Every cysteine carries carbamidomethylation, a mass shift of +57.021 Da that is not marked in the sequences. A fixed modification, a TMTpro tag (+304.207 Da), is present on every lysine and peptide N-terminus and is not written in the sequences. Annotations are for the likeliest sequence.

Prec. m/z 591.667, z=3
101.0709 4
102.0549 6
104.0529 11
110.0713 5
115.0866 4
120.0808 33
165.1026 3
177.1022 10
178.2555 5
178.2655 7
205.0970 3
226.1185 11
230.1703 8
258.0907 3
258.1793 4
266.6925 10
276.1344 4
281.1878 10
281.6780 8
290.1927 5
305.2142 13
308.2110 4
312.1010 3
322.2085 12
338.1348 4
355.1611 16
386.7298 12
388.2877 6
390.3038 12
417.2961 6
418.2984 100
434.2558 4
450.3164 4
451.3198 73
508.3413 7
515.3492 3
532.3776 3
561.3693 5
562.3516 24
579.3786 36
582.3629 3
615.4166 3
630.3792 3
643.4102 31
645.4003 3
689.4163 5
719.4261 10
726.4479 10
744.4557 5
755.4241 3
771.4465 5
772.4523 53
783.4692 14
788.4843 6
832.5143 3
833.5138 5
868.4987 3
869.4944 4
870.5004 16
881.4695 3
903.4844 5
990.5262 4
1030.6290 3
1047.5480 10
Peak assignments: y1 +K = 451.3198, y2 +Q = 579.3786, y2²⁺ = 290.1927, y3 +F = 726.4479, y4 +G = 783.4692, y5 +S = 870.5004, b1 +L = 418.2984, b2 +P = 515.3492, b3 +Q = 643.4102, b4 +E = 772.4523, b5 +M = 903.4844, b6 +S = 990.5262, b7 +G = 1047.5480, y2-H2O = 561.3693, y2-NH3 = 562.3516, y2-NH3²⁺ = 281.6780, b4-NH3 = 755.4241, a1 = 390.3038, a3 = 615.4166, a4 = 744.4557, int GF-CO = 177.1022, int GF = 205.0970, int PQ = 226.1185, int FQ = 276.1344, int PQE = 355.1611, Imm-Q = 101.0709, Imm-E = 102.0549, Imm-M = 104.0529, Imm-F = 120.0808, intact tag = 305.2142
Possible sequences:
- LPQEMSGFQK, 0.99
Modifications: only the fixed ones
Chemical formula: C67[13C]14H131N15[15N]4O22S
Monoisotopic mass: 1771.9788 Da
Intensity explained: 75%
Cleavages seen: 9 of 9
Species: Mus musculus
Neutral mass: 1771.979 Da
Residues the ladder does not order: none

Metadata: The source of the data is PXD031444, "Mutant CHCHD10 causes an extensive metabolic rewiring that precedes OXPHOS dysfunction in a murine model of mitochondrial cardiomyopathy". Derived from Mus musculus. Conditions of this sample: material: heart. Peptides were produced with trypsin as the protease. These are HCD spectra acquired on Orbitrap Fusion Lumos.